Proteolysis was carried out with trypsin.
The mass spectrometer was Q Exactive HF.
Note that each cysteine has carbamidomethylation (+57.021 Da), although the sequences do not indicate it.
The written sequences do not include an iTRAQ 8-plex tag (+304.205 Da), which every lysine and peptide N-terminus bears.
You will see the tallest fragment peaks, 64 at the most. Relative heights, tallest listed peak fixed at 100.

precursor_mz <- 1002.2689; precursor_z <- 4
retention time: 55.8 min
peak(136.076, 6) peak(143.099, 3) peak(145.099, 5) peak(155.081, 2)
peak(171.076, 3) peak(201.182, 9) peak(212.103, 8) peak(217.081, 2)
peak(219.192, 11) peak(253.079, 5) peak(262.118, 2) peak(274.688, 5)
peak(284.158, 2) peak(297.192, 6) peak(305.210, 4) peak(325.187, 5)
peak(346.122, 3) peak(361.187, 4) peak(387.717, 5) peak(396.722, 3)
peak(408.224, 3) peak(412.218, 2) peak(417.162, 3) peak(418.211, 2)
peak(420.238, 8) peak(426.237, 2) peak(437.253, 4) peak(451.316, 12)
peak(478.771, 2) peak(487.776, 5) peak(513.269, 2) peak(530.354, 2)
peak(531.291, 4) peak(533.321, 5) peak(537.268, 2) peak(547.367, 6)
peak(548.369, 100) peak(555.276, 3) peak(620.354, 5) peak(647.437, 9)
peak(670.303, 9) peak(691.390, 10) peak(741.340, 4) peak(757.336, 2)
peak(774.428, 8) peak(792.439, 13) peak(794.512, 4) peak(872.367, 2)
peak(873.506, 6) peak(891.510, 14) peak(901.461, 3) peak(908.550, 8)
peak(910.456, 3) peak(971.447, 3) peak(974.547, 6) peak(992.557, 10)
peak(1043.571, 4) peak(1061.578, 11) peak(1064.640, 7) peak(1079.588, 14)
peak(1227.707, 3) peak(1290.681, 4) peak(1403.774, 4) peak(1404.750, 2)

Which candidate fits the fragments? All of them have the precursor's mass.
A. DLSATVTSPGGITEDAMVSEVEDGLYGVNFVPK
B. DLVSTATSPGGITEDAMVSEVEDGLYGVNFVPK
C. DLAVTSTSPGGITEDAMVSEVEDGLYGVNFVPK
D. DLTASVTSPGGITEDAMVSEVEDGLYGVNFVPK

Choose A, DLSATVTSPGGITEDAMVSEVEDGLYGVNFVPK.

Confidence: 99%
Interpreted peaks:
136.076: immonium Y
155.081: internal-PG
212.103: internal-PGG
217.081: internal-SE
262.118: internal-NF
274.688: y_2²⁺
305.210: intact tag
325.187: internal-PGGI
346.122: internal-TED
361.187: internal-VNF
417.162: internal-TEDA
418.211: internal-GVNF
420.238: b_1
426.237: internal-PGGIT
451.316: y_1
533.321: b_2
548.369: y_2
555.276: internal-PGGITE
620.354: b_3
647.437: y_3
691.390: b_4
774.428: b_5-H2O
792.439: b_5
794.512: y_4
873.506: b_6-H2O
891.510: b_6
908.550: y_5
974.547: b_7-H2O
992.557: b_7
1061.578: b_8-H2O
1064.640: y_7
1079.588: b_8
1227.707: y_8
1290.681: b_11
1403.774: b_12